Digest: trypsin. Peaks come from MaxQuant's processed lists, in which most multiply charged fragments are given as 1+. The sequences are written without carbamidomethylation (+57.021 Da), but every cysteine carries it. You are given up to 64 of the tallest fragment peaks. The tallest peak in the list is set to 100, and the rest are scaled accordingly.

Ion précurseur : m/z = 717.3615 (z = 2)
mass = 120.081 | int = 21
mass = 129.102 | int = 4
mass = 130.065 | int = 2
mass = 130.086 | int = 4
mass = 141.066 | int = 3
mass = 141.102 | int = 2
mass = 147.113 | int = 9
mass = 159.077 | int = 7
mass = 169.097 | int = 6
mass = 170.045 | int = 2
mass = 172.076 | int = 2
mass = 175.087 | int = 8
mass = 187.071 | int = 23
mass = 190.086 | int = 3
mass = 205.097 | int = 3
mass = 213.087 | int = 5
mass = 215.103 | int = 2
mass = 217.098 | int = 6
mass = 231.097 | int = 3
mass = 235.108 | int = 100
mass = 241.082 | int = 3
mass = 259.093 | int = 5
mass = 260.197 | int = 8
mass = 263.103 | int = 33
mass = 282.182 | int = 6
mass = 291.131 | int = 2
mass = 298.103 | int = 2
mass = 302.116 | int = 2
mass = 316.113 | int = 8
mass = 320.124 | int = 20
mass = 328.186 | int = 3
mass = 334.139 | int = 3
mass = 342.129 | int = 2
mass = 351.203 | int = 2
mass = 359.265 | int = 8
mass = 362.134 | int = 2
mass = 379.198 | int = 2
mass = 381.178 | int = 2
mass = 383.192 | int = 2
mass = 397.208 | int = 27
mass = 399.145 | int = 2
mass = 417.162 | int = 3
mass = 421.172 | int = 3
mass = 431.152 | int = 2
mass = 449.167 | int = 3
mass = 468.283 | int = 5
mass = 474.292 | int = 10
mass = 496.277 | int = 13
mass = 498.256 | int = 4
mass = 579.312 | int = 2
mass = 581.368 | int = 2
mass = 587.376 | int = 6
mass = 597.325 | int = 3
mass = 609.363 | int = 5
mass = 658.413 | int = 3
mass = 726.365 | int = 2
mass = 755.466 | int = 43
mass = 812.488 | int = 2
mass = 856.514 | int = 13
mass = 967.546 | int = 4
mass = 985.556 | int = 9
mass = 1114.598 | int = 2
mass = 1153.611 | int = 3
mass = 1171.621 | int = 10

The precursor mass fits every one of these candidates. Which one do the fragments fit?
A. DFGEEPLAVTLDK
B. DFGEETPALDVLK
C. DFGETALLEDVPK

B.

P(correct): 99%
Ion assignments: {"120.081": "Imm-F", "129.102": "y1-H2O", "130.086": "y1-NH3", "141.102": "internal PA-CO", "147.113": "y1", "159.077": "internal GE-CO", "169.097": "internal PA", "187.071": "internal GE", "205.097": "internal FG", "213.087": "internal ET-H2O", "215.103": "internal DV", "231.097": "internal ET", "235.108": "a2", "241.082": "internal EE-H2O", "259.093": "internal EE", "260.197": "y2", "263.103": "b2", "282.182": "internal PAL", "298.103": "internal GEE-H2O", "302.116": "b3-H2O", "316.113": "internal GEE", "320.124": "b3", "328.186": "internal LDV", "334.139": "internal FGE", "359.265": "y3", "397.208": "internal PALD", "417.162": "internal GEET", "421.172": "a4", "431.152": "b4-H2O", "449.167": "b4", "474.292": "y4", "496.277": "internal PALDV", "587.376": "y5", "609.363": "internal PALDVL", "658.413": "y6", "755.466": "y7", "856.514": "y8", "967.546": "y9-H2O", "985.556": "y9", "1114.598": "y10", "1153.611": "y11-H2O", "1171.621": "y11"}